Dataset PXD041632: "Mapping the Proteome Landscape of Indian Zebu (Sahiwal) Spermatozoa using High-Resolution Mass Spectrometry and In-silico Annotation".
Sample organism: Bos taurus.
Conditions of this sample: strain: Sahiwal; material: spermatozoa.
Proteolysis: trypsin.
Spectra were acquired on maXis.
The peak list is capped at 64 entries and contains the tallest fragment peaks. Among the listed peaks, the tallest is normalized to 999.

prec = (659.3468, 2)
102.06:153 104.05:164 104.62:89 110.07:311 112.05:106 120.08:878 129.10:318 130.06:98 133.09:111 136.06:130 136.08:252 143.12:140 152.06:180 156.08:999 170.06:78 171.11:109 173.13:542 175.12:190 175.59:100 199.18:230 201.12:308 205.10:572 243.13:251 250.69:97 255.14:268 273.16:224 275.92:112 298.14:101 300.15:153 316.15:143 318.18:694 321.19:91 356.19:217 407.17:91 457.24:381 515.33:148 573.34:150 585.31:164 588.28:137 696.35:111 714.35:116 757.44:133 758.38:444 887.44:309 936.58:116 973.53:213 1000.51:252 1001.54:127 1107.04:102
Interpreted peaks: y1 156.08; y2 255.14; y3 356.19; y4 457.24; y5 588.28; y7 758.38; y8 887.44; y9 1000.51; b2 205.10; b3 318.18; internal-GI-CO 143.12; internal-GI 171.11; internal-TV-CO 173.13; internal-TV 201.12; internal-LE 243.13; internal-LEG 300.15; E immonium 102.06; M immonium 104.05; H immonium 110.07; F immonium 120.08
Peptide matches:
1) FGILEGLMTTVH, high
Elemental formula: C60H96N14O17S
Monoisotopic mass: 1316.6799 Da
Taxon: Bos taurus
Neutral mass: 1316.679 Da
Peptide ends: one end was not made by the enzyme
Order not fixed by the main ion series: F1-G2, G6-L7